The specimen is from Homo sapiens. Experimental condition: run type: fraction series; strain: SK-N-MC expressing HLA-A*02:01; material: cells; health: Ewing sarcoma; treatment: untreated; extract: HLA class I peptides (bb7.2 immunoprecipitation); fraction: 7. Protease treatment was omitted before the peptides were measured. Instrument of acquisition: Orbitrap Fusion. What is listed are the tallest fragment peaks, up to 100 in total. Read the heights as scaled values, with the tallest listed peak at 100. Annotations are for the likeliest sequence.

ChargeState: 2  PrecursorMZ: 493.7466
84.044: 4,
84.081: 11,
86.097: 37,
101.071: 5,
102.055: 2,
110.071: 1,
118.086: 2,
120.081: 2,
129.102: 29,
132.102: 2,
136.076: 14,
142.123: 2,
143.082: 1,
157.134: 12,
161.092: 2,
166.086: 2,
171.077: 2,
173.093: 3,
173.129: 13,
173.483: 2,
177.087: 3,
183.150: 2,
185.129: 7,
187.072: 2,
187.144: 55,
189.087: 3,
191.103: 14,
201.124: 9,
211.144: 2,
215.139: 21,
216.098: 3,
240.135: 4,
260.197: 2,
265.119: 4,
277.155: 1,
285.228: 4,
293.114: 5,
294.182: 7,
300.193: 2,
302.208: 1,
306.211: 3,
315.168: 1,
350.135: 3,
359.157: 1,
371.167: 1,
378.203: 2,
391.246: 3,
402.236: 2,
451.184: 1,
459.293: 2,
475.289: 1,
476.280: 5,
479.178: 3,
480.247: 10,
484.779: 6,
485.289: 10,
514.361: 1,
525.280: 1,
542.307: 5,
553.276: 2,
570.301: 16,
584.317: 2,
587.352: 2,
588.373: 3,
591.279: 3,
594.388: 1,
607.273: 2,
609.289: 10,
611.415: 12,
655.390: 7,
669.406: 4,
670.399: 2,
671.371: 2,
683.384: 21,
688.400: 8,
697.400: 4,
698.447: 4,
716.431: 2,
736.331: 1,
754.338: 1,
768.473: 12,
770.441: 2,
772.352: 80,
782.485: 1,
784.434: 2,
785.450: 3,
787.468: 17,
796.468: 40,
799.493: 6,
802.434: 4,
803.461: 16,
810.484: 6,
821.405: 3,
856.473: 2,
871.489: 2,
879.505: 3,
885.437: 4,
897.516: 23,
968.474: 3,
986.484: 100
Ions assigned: 166.086 y1 +F | 294.182 y2 +K | 480.247 y4 +GE | 609.289 y5 +E | 772.352 y6 +Y | 885.437 y7 +L | 215.139 b2 +TL | 378.203 b3 +Y | 821.405 b7 | 277.155 y2-NH3 | 591.279 y5-H2O | 754.338 y6-H2O | 187.144 a2 | 986.484 parent | 315.168 internal GEK | 350.135 internal YEG | 479.178 internal YEGE | 84.044 E-H2O immonium | 84.081 K-NH3 immonium | 86.097 L/I immonium | 102.055 E immonium | 120.081 F immonium | 136.076 Y immonium
Proposed peptide: TLYEGEKF
How sure: 0.99
Lower-ranked matches: n/a
PTMs: none | Chemical formula: C46H67N9O15 | Bonds covered: 6 of 7 | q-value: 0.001 | Source protein: Ubiquitin-conjugating enzyme E2 W (UBE2W, Q96B02)
Probably mixed in: ALSQINTKL, 2+, precursor 494.30. Ions: 132.102 y1 | 185.129 b2 | 260.197 y2 | 475.289 y4 | 588.373 y5 | 716.431 y6 | 803.461 y7